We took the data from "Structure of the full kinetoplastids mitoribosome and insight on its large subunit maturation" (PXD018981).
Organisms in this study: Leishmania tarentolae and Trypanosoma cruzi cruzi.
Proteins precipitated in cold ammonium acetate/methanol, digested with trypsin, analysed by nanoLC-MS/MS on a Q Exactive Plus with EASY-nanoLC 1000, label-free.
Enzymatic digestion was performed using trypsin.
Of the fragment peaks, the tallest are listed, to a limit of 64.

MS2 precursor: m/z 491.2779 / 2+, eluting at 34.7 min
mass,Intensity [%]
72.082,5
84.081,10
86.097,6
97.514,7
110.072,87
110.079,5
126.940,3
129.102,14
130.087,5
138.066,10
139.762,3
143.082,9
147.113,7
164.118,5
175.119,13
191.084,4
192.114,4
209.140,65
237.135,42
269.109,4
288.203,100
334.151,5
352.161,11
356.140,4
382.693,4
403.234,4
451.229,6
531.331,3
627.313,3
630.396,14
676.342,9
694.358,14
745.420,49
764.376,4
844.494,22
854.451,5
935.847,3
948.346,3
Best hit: HVDVKDLR
Estimated confidence: 0.99
Calculated mass: 980.5403 Da; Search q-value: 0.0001; Observed mass: 980.541 Da; Order taken from the database: none
Matched peaks:
- y2, 288.20
- immonium H, 110.07
- a2, 209.14
- y6, 745.42
- b2, 237.14
- y7, 844.49
- b6, 694.36
- y5, 630.40
- y1, 175.12
- b3, 352.16
- immonium K-17, 84.08
- b6-18, 676.34
- b4, 451.23
- immonium L/I, 86.10
- b3-18, 334.15
- immonium V, 72.08
- y3, 403.23
- y4, 531.33